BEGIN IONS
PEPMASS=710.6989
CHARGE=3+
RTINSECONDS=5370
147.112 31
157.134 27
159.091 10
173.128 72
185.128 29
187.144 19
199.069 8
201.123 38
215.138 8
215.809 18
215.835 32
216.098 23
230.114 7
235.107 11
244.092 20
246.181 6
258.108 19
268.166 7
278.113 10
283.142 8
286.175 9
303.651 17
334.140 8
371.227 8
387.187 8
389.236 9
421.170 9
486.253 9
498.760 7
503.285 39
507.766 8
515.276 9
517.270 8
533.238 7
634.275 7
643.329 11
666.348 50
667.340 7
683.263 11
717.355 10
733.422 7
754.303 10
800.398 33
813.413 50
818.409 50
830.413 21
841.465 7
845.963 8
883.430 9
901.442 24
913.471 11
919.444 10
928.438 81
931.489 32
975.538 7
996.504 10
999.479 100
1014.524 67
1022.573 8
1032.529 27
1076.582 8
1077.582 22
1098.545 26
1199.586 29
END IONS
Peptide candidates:
1. IATMKGDTITVADFYNE[Methyl]VK	0.90
PTMs: methylation on E17
Theoretical neutral mass: 2129.0715 Da
Precursor error: +1.6 ppm
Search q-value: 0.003
Taxon: Streptococcus mutans
Precursor neutral mass: 2129.075 Da
Order taken from the database: I1-A2, M4-D7
Explained peaks: 147.112 = y1; 157.134 = a2; 173.128 = int TV-CO; 185.128 = b2; 187.144 = int TI-CO; 201.123 = int TV; 215.138 = int TI; 230.114 = int NE[Methyl]-CO; 246.181 = y2; 258.108 = int NE[Methyl]; 268.166 = b3-H2O; 278.113 = int YN; 286.175 = b3; 334.140 = int ADF; 371.227 = y3-H2O; 387.187 = int GDTI; 389.236 = y3; 421.170 = int YNE[Methyl]; 486.253 = y4-NH3; 503.285 = y4; 507.766 = b10-H2O^2; 666.348 = y5; 717.355 = b7; 800.398 = b8-H2O; 813.413 = y6; 818.409 = b8; 913.471 = b9-H2O; 928.438 = y7; 931.489 = b9; 999.479 = y8; 1014.524 = b10-H2O; 1032.529 = b10; 1098.545 = y9; 1199.586 = y10

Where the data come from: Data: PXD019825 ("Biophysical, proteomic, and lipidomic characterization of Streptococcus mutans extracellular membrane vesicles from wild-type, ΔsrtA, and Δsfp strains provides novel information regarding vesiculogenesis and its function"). The sample was sourced from Streptococcus mutans serotype C. Sample conditions: material: cytoplasmic membrane; medium: Terleckyj defined medium; genotype: srtA deletion. Enzymatic digestion was performed using trypsin. Instrument: Q Exactive HF.